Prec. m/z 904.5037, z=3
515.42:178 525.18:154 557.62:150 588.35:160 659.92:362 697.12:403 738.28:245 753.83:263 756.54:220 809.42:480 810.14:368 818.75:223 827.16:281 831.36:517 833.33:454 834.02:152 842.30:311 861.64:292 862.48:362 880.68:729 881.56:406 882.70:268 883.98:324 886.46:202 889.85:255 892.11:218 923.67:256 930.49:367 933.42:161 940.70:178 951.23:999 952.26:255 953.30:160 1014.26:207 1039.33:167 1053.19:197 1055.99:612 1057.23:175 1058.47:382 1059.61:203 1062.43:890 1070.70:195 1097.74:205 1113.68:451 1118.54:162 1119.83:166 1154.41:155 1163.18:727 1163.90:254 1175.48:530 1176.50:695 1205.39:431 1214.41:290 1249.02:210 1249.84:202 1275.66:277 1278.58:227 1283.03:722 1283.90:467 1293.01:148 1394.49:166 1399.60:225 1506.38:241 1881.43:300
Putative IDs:
1. TIATVDHNVPTEDIFNIKDLISKK (confidence 0.99)
Error: +12.9 ppm
Matched intensity: 57%
Backbone bonds with an ion: 17 of 23
Source protein: 3-isopropylmalate dehydratase large subunit (leuC, A0A2T5IAZ2)
Position in protein: 57-80
Organism: Trichococcus patagoniensis
Order not fixed by the main ion series: T1-I2, P10-E12, K18-D19, S22-K23
Annotated peaks:
588.35,y5
831.36,y7
1058.47,y9
1205.39,y10
659.92,y11++
880.68,y15++
930.49,y16++
1055.99,y18++
1113.68,y19++
1163.18,y20++
809.42,y21+++
1249.02,y22++
833.33,y22+++
738.28,b7
951.23,b9
1278.58,b12
697.12,b13++
753.83,b14++
883.98,b16++
940.70,b17++
1062.43,b19++
1175.48,b21++
1283.03,b23++
933.42,b9-H2O
818.75,b15-NH3++ or b15-H2O++
827.16,b15++ or y22-H2O+++
952.26,b9 13C
1059.61,y9 13C

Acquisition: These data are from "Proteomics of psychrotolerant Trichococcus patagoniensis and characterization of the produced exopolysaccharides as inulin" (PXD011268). The sample under study is from Trichococcus patagoniensis. Conditions of this sample: strain: DSM 18806T; material: cells; treatment: growth at 0 °C; extract: French press lysate, in-gel tryptic digest; fraction: gel slice c. The digest was prepared with trypsin. For these measurements the instrument was LTQ Orbitrap and fragmentation was done by CID. Expect fragment mass errors of up to 0.5 m/z.